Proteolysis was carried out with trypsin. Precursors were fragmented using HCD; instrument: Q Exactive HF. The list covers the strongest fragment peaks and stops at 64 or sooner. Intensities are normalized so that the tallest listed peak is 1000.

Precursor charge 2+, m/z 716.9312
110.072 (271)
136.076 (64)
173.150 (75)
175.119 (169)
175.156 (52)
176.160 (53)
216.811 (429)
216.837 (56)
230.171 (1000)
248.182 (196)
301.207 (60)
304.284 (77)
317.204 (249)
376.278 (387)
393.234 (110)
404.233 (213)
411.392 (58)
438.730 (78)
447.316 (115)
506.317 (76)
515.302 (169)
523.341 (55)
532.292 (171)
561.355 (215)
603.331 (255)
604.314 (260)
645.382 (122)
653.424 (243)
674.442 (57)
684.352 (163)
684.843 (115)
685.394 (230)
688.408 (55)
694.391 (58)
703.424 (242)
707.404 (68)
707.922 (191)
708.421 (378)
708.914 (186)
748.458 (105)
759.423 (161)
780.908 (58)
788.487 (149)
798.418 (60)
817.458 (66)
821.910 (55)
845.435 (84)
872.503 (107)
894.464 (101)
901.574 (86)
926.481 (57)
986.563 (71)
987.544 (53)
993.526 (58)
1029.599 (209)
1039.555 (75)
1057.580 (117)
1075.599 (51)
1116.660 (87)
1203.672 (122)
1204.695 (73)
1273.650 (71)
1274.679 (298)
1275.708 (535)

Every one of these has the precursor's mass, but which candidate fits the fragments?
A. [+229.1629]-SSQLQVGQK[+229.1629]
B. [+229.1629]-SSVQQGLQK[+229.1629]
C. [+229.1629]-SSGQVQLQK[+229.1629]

The answer is [+229.1629]-SSQLQVGQK[+229.1629], option A.

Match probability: 99%
Ion assignments:
376.278: y1
561.355: y3
788.487: y5
901.574: y6
1116.660: y8
317.204: b1
404.233: b2
532.292: b3
645.382: b4
872.503: b6
1057.580: b8
1039.555: b8-H2O
1029.599: a8
707.922: prec-H2O^2
708.421: prec-NH3^2
230.171: whole tag